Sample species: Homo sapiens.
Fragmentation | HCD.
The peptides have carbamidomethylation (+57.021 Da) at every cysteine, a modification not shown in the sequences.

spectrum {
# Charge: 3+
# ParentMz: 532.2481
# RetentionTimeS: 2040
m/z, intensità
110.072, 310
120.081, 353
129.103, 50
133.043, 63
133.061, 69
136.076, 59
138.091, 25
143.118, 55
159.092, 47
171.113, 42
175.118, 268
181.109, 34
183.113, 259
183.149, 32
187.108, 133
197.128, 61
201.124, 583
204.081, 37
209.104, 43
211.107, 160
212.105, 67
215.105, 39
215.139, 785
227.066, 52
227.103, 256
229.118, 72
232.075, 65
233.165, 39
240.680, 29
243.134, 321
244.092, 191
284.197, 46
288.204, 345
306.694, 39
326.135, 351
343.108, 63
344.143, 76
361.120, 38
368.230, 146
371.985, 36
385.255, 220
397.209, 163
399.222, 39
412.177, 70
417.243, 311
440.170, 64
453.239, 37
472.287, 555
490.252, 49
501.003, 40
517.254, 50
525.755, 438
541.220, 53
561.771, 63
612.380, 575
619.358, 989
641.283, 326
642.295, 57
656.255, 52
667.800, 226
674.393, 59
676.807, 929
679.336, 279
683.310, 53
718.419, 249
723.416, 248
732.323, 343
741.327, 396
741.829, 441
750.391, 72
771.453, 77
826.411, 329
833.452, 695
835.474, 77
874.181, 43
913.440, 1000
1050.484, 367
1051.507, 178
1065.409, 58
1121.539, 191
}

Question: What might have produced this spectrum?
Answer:
1) LEACAHSFFDELR, very strong, 99%

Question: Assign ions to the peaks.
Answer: 110.072 = imm H | 120.081 = imm F | 133.043 = imm C(cam) | 175.118 = y1 | 181.109 = AH-CO internal | 204.081 = AC-CO internal | 209.104 = AH internal | 215.139 = a2 | 232.075 = AC internal | 243.134 = b2 | 288.204 = y2 | 343.108 = EAC-H2O internal | 361.120 = EAC internal | 417.243 = y3 | 440.170 = ACAH internal | 525.755 = y8^2+ | 641.283 = y10^2+ | 667.800 = y11-H2O^2+ | 676.807 = y11^2+ | 679.336 = y5 | 732.323 = y12-H2O^2+ | 741.327 = y12^2+ | 741.829 = y12^2+ iso1 | 826.411 = y6 | 913.440 = y7 | 1050.484 = y8 | 1121.539 = y9
Apparently also in the isolation window: EVDVFSPLR (2+), giving 229.118 = b2 | 344.143 = b3 | 385.255 = y3 | 472.287 = y4 | 619.358 = y5 | 833.452 = y7